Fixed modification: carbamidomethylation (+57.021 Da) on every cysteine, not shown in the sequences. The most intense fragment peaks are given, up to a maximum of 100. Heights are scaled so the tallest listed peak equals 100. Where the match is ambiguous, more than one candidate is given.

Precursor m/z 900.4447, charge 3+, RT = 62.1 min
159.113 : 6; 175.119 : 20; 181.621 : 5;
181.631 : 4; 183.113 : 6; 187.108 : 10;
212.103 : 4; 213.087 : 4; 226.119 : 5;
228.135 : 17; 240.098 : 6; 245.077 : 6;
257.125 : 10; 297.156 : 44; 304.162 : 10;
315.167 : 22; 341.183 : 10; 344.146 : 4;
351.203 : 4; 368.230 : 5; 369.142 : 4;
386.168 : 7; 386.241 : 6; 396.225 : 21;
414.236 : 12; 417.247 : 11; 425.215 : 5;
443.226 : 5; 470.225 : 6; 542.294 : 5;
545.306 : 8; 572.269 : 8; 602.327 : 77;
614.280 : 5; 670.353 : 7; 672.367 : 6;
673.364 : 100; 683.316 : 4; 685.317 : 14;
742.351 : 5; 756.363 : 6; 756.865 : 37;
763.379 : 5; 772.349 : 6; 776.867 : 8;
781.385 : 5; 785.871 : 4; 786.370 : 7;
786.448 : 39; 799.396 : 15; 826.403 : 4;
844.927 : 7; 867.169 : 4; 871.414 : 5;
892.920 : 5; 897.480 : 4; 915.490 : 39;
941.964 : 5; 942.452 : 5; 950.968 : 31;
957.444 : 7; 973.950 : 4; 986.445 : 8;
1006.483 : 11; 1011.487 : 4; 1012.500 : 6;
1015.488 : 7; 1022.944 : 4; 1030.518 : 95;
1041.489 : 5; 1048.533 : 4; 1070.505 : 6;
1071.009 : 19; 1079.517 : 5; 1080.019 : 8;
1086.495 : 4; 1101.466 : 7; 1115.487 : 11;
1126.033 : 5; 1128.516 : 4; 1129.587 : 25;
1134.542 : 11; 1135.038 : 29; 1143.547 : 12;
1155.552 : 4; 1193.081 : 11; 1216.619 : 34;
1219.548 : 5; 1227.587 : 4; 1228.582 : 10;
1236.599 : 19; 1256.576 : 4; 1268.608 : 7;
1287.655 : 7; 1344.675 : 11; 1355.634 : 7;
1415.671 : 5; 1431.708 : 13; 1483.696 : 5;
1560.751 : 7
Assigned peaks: 175.12 [y1]; 304.16 [y2]; 417.25 [y3]; 545.31 [y4]; 602.33 [y5]; 673.36 [y6]; 786.45 [y7]; 915.49 [y8]; 1030.52 [y9]; 1129.59 [y10]; 1216.62 [y11]; 1287.66 [y12]; 1344.68 [y13]; 1431.71 [y14]; 1560.75 [y15]; 844.93 [y16^2]; 950.97 [y18^2]; 1015.49 [y19^2]; 1079.52 [y20^2]; 1143.55 [y21^2]; 1193.08 [y22^2]; 1236.60 [y23^2]; 228.14 [b3]; 315.17 [b4]; 414.24 [b5]; 542.29 [b6]; 670.35 [b7]; 799.40 [b8]; 1268.61 [b12]; 1355.63 [b13]; 1483.70 [b15]; 742.35 [b15^2]; 785.87 [b16^2]; 892.92 [b18^2]; 957.44 [b19^2]; 897.48 [y8-H2O]; 1012.50 [y9-H2O]; 941.96 [y18-H2O^2]; 942.45 [y18-NH3^2]; 1006.48 [y19-H2O^2]; 1070.51 [y20-H2O^2]; 1071.01 [y20-NH3^2]; 1134.54 [y21-H2O^2]; 1135.04 [y21-NH3^2]; 1227.59 [y23-H2O^2]; 297.16 [b4-H2O]; 396.23 [b5-H2O]; 781.39 [b8-H2O]; 776.87 [b16-H2O^2]; 826.40 [b17-H2O^2]; 386.24 [a5]; 159.11 [internal VS-CO]; 187.11 [internal VS]; 213.09 [internal PD]; 245.08 [internal DE]; 257.13 [internal QQ]; 341.18 [internal PDK]; 344.15 [internal VDE]; 386.17 [internal QQE]; 443.23 [internal SVQQ]; 470.23 [internal EPDK]; 614.28 [internal PDKESG]; 786.37 [b16^2+i]; 1080.02 [y20^2+i]
Sequences that fit:
1) GAVSVQQEPDKESGASVDEIAGQLER: 0.99
Intensity explained: 81%
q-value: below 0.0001
Protein's organism: Cricetulus griseus
Precursor neutral mass: 2698.312 Da
Order not fixed by the main ion series: G1-V3, P9-D10

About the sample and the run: Organism of origin: Cricetulus griseus. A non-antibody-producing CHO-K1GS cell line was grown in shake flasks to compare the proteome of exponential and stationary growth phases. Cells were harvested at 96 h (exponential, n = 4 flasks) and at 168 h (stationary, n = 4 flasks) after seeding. Sample details: strain: CHO-K1GS (non-antibody producing); material: cell pellet; medium: CD FortiCHO with 4 mM L-glutamine; treatment: cycloheximide before harvest; dose: 100 µg/ml for 5 min; time: 96 h (exponential phase). Peptides were produced with trypsin as the protease. Note that the data were acquired on Orbitrap Eclipse with HCD fragmentation.